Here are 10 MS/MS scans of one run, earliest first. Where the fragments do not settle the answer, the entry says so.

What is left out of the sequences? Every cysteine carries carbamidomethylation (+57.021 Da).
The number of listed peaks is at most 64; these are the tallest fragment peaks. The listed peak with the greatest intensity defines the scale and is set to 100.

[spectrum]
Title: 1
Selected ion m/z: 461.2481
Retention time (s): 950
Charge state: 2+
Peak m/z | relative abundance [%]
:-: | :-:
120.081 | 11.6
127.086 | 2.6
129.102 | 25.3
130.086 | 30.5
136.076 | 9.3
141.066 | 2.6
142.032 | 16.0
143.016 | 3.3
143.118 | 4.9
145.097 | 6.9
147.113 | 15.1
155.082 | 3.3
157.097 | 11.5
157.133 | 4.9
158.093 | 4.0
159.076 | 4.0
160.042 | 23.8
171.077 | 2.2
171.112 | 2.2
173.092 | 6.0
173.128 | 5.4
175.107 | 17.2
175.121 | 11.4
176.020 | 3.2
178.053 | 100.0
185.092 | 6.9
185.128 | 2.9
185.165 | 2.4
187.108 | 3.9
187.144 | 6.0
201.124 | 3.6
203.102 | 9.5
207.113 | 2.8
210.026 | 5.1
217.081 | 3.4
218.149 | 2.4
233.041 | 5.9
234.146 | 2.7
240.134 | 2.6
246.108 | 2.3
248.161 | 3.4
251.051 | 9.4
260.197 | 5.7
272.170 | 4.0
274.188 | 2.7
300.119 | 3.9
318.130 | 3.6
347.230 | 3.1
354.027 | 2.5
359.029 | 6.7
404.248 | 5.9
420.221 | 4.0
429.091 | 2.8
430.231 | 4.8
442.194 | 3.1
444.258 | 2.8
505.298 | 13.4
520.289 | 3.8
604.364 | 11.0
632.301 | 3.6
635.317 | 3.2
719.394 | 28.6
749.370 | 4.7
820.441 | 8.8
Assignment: TTDVTGTVK (0.99)
Calculated monoisotopic mass: 920.4815 Da | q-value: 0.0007
Peak labels:
| m/z | ion |
|---|---|
| 147.113 | y1 |
| 347.230 | y3 |
| 404.248 | y4 |
| 505.298 | y5 |
| 604.364 | y6 |
| 719.394 | y7 |
| 820.441 | y8 |
| 203.102 | b2 |
| 318.130 | b3 |
| 129.102 | y1-H2O |
| 130.086 | y1-NH3 |
| 185.092 | b2-H2O |
| 300.119 | b3-H2O |
| 175.107 | a2 |

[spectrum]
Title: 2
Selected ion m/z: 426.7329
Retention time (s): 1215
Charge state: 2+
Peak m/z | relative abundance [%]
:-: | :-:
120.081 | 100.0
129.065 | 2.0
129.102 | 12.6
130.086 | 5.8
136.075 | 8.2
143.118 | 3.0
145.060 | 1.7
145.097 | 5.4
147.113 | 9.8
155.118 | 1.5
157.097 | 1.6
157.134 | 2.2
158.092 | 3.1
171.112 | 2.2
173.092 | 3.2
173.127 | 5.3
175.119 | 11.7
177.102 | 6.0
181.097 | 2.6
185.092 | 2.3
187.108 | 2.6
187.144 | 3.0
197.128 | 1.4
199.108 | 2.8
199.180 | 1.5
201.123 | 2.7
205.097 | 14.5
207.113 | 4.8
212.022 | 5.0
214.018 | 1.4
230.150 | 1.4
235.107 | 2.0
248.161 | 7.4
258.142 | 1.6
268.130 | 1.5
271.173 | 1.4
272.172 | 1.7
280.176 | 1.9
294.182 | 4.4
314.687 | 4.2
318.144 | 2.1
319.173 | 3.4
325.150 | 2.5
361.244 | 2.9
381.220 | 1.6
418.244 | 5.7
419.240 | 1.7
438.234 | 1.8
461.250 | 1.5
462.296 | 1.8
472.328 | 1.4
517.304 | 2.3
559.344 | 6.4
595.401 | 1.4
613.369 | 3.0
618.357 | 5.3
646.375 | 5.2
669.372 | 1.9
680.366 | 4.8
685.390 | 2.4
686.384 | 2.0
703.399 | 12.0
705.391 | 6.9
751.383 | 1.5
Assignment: FSTVVGSR (0.90)
Calculated monoisotopic mass: 851.4501 Da | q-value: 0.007
Peak labels:
| m/z | ion |
|---|---|
| 175.119 | y1 |
| 319.173 | y3 |
| 418.244 | y4 |
| 517.304 | y5 |
| 618.357 | y6 |
| 705.391 | y7 |
| 235.107 | b2 |
| 158.092 | y1-NH3 |
| 318.144 | b3-H2O |
| 207.113 | a2 |
| 129.102 | int(VG-CO) |
| 145.060 | int(GS) |
| 157.097 | int(VG) |
| 173.127 | int(TV-CO) |
| 201.123 | int(TV) |
| 120.081 | immonium F |

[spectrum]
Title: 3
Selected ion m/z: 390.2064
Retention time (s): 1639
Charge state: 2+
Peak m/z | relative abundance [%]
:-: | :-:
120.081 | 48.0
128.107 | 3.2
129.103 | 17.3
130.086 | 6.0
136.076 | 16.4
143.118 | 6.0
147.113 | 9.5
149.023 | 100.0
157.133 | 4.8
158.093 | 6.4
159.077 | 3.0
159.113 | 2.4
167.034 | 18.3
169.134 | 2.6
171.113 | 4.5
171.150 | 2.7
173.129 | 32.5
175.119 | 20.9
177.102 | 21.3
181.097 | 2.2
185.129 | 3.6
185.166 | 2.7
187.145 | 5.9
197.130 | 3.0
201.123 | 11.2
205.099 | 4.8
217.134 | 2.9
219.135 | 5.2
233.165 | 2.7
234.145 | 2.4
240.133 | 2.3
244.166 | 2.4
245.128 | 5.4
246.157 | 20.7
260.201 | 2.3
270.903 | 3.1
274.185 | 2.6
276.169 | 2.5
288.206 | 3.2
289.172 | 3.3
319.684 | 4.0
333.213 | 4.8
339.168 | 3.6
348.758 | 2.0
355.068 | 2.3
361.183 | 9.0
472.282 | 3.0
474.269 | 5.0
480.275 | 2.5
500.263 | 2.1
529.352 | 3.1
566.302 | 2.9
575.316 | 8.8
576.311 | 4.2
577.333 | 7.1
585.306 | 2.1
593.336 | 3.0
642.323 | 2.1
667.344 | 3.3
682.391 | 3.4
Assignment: no confident match

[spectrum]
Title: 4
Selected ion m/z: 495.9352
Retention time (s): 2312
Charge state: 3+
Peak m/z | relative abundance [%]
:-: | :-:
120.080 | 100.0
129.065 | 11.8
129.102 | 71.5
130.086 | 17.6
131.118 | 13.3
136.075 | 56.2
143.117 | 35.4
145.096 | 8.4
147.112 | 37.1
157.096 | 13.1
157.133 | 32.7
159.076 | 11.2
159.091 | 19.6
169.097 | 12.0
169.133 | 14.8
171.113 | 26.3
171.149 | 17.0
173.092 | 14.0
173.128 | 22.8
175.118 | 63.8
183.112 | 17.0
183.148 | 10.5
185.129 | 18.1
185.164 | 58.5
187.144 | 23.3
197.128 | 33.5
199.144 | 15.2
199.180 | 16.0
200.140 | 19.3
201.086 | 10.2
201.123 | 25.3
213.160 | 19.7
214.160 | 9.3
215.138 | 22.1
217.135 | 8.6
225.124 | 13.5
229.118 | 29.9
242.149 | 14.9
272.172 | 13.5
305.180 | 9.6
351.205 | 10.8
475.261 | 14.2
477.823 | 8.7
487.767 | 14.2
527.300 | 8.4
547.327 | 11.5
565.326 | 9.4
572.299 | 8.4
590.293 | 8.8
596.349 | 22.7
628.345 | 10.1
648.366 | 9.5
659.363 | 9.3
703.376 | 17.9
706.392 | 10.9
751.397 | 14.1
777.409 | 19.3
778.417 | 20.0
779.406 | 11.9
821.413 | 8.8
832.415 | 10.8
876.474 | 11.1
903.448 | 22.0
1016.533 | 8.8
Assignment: IQVEIAEIDDRGK (0.90)
Calculated monoisotopic mass: 1484.7835 Da | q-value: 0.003
Peak labels:
| m/z | ion |
|---|---|
| 147.112 | y1 |
| 475.261 | y4 |
| 590.293 | y5 |
| 703.376 | y6 |
| 832.415 | y7 |
| 903.448 | y8 |
| 1016.533 | y9 |
| 242.149 | b2 |
| 129.102 | y1-H2O |
| 130.086 | y1-NH3 |
| 225.124 | b2-NH3 |
| 565.326 | b5-H2O |

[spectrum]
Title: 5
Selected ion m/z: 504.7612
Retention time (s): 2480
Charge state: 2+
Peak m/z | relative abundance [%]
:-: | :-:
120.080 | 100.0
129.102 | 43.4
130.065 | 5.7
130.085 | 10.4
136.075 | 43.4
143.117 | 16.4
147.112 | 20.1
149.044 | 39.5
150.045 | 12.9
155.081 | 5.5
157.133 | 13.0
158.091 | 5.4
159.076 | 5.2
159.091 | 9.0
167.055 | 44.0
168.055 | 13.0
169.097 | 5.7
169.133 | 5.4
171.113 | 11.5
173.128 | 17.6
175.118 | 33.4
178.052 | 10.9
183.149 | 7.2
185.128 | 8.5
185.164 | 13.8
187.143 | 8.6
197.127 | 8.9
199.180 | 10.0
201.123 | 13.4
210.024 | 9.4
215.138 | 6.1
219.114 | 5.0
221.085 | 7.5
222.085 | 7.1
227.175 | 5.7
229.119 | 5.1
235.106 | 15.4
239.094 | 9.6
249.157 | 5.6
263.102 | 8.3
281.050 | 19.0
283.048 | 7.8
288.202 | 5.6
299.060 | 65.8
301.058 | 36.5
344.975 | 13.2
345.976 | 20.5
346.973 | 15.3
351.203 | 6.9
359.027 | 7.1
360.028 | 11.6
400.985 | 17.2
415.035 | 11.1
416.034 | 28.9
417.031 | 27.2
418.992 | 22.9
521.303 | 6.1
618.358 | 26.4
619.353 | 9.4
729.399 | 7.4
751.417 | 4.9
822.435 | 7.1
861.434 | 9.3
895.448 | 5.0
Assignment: FDQPGLGFK (0.99)
Calculated monoisotopic mass: 1007.5076 Da | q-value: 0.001
Peak labels:
| m/z | ion |
|---|---|
| 147.112 | y1 |
| 351.203 | y3 |
| 521.303 | y5 |
| 618.358 | y6 |
| 861.434 | y8 |
| 263.102 | b2 |
| 129.102 | y1-H2O |
| 130.085 | y1-NH3 |
| 729.399 | y7-NH3 |
| 235.106 | a2 |
| 120.080 | immonium F |

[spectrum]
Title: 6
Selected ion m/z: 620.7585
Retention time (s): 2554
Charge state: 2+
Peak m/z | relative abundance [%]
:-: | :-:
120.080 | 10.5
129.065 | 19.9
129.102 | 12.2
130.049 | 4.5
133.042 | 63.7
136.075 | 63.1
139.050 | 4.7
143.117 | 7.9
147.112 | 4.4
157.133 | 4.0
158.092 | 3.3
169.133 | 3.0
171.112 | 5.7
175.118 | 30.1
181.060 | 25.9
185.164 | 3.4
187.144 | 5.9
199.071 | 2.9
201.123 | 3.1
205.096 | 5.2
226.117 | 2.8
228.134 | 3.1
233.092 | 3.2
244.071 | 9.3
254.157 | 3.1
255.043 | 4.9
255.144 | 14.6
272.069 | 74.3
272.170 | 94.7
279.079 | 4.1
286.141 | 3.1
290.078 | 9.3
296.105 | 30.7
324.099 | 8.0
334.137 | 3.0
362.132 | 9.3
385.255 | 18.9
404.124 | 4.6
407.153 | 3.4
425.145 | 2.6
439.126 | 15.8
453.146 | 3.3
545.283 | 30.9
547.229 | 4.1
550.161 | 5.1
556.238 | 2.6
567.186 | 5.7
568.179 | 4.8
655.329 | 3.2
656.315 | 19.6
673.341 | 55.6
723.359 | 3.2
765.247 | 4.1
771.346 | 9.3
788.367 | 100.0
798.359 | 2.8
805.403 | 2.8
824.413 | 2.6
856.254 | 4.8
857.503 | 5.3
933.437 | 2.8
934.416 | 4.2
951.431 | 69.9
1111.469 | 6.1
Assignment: (ac)-SCYDQCLPR (0.99)
Calculated monoisotopic mass: 1239.5012 Da | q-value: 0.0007
Peak labels:
| m/z | ion |
|---|---|
| 175.118 | y1 |
| 272.170 | y2 |
| 385.255 | y3 |
| 545.283 | y4 |
| 673.341 | y5 |
| 788.367 | y6 |
| 951.431 | y7 |
| 1111.469 | y8 |
| 556.238 | y8^2 |
| 130.049 | b1 |
| 290.078 | b2 |
| 453.146 | b3 |
| 856.254 | b6 |
| 158.092 | y1-NH3 |
| 255.144 | y2-NH3 |
| 656.315 | y5-NH3 |
| 771.346 | y6-NH3 |
| 547.229 | y8-H2O^2 |
| 272.069 | b2-H2O |
| 550.161 | b4-H2O |
| 425.145 | a3 |
| 296.105 | int(CY-CO) |
| 324.099 | int(CY) |
| 404.124 | int(DQC) |
| 407.153 | int(YDQ) |
| 439.126 | int(CYD) |
| 567.186 | int(CYDQ) |
| 133.042 | immonium C(cam) |
| 136.075 | immonium Y |

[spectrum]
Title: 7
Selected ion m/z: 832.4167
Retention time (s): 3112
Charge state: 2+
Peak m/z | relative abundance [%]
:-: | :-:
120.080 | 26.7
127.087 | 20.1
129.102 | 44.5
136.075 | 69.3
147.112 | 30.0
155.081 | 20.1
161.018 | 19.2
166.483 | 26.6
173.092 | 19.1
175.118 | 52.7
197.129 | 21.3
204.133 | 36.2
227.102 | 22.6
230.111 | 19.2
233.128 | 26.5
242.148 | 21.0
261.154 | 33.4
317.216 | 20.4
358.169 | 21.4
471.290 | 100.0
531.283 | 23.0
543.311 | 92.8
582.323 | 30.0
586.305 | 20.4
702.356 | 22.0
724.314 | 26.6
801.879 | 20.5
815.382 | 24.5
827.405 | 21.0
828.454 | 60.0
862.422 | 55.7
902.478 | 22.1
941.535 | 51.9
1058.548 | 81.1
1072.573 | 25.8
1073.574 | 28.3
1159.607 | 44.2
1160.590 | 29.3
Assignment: unknown
Several fragments fit a peptide of similar m/z: STGPYSMITQQPLGGK (2+), giving y1 147.112, y2 204.133, y3 261.154, y5 471.290, y8 828.454, y9 941.535, y11 1159.607

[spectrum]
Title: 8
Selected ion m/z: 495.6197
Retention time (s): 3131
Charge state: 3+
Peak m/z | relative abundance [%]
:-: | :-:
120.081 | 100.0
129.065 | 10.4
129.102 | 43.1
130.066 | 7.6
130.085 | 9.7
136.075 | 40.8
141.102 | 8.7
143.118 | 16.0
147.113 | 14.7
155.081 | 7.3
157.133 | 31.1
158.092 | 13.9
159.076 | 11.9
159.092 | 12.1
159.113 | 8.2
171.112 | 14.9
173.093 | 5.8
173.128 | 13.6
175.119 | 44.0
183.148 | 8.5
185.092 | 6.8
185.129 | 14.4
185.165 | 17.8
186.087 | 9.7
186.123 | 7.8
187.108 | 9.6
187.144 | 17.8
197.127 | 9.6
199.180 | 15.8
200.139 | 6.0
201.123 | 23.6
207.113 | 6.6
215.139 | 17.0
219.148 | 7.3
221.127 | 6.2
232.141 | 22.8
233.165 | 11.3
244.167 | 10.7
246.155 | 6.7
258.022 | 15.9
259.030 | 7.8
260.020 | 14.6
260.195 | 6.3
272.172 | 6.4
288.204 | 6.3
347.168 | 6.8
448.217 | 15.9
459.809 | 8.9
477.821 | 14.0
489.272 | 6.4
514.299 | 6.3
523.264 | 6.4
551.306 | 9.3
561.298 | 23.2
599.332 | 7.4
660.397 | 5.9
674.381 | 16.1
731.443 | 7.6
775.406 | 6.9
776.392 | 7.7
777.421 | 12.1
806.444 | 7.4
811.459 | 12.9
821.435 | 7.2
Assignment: GAGLGKDVLLITDGR (0.50); alternatively GAGLGKDVLLLTDGR (0.50)
These differ only by I and L, which have the same mass.
Peak labels (best match):
| m/z | ion |
|---|---|
| 175.119 | y1 |
| 232.141 | y2 |
| 347.168 | y3 |
| 448.217 | y4 |
| 561.298 | y5 |
| 674.381 | y6 |
| 129.065 | b2 |
| 186.087 | b3 |
| 811.459 | b9 |
| 158.092 | a3 |

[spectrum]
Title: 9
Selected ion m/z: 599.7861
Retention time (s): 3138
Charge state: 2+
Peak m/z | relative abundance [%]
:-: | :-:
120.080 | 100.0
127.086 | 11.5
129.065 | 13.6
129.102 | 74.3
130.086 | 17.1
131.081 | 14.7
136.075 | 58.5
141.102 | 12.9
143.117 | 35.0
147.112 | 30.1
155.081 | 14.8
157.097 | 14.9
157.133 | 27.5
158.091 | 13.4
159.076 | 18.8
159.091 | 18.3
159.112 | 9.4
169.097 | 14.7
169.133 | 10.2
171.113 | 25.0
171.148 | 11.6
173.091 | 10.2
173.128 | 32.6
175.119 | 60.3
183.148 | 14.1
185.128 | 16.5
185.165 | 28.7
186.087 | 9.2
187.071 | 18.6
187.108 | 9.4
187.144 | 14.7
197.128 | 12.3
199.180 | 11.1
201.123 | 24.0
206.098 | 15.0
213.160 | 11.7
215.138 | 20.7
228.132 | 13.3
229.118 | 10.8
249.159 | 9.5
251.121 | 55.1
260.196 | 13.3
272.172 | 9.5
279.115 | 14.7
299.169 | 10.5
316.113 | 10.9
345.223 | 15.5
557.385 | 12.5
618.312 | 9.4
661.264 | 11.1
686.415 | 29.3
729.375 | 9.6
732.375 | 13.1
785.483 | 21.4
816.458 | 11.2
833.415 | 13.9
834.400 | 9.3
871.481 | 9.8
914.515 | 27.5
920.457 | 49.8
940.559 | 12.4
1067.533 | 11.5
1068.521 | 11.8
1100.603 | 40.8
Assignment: MFSTDDELLK (0.99)
Calculated monoisotopic mass: 1197.5587 Da | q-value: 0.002
Peak labels:
| m/z | ion |
|---|---|
| 147.112 | y1 |
| 260.196 | y2 |
| 732.375 | y6 |
| 833.415 | y7 |
| 920.457 | y8 |
| 1067.533 | y9 |
| 279.115 | b2 |
| 129.102 | y1-H2O |
| 130.086 | y1-NH3 |
| 251.121 | a2 |
| 120.080 | immonium F |

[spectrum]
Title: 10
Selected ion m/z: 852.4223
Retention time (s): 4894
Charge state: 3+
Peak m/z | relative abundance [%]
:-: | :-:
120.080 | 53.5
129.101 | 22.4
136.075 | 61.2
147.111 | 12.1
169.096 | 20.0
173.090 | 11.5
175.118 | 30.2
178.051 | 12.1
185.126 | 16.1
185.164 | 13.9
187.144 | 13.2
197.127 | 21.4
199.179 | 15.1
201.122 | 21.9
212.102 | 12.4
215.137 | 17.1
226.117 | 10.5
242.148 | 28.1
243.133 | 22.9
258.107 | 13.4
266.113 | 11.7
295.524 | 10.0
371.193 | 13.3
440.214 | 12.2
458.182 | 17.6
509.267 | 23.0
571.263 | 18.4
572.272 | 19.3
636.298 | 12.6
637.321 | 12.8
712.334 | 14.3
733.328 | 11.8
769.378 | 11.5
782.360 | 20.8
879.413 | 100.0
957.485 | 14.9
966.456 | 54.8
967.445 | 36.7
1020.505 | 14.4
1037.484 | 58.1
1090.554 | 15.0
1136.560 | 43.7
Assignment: GALEEAGALEYTTIVASPASDSAGFK (0.90)
Calculated monoisotopic mass: 2554.2439 Da | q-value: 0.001
Peak labels:
| m/z | ion |
|---|---|
| 147.111 | y1 |
| 509.267 | y5 |
| 782.360 | y8 |
| 879.413 | y9 |
| 440.214 | y9^2 |
| 966.456 | y10 |
| 1037.484 | y11 |
| 1136.560 | y12 |
| 242.148 | b3 |
| 371.193 | b4 |
| 571.263 | b6 |
| 129.101 | y1-H2O |
| 169.096 | int(PA) |
| 185.126 | int(AL) |
| 187.144 | int(TI-CO) |
| 197.127 | int(TI-H2O) |
| 215.137 | int(TI) |
| 243.133 | int(LE) |
| 258.107 | int(EAG) |
| 458.182 | int(PASDS) |
| 120.080 | immonium F |
| 136.075 | immonium Y |

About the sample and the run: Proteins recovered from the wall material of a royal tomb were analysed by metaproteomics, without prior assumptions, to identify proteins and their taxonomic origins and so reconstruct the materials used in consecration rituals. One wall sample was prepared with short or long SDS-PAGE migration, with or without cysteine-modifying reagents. The proteins had been digested by trypsin. Instrument used: Orbitrap Exploris 480.